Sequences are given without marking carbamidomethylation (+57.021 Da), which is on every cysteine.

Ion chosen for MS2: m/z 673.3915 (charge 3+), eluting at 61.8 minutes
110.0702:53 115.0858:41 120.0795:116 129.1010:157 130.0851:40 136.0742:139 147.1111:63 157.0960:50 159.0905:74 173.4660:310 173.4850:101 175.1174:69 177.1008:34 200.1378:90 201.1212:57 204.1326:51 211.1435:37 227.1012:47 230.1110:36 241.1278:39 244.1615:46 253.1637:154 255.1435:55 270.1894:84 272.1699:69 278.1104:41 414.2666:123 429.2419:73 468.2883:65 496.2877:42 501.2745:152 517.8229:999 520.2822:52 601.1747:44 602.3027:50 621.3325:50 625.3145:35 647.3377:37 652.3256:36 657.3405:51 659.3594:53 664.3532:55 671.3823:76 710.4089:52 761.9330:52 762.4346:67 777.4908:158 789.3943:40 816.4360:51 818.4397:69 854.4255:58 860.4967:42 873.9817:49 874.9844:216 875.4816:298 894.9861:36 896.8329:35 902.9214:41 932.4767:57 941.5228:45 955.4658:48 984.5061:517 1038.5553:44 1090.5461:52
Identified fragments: imm. Y at 136.0742; y(1)+ at 175.1174; internal PI at 211.1435; internal PE at 227.1012; b(2)-NH3+ at 253.1637; y(2)-NH3+ at 255.1435; b(2)+ at 270.1894; y(2)+ at 272.1699; y(4)+ at 468.2883; b(4)+ at 496.2877; y(9)++ at 517.8229; b(10)++ at 621.3325; y(13)++ at 761.9330; y(13)++ iso1 at 762.4346; y(7)+ at 777.4908; b(15)++ at 873.9817; y(15)++ at 874.9844; y(15)++ iso1 at 875.4816; b(8)+ at 984.5061
Best candidate: LRPEYPIDTRPVIPVPR (confident)
Modified residues: none | Elemental formula: C93H152N26O24 | Precursor error: +2.7 ppm | Intensity explained: 52% | Cleavages seen: 7 of 16 | Stretches of unproven order: L1-R2, P3-E4, Y5-D8, T9-R10, P11-I13, P14-V15

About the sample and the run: Sample source (organism): Labeo rohita. Sample conditions: material: intestine tissue; treatment: vehicle (PBS injection); time: 48 hours post infection. Digest: trypsin. Mass spectrometer Orbitrap Fusion, fragmentation HCD.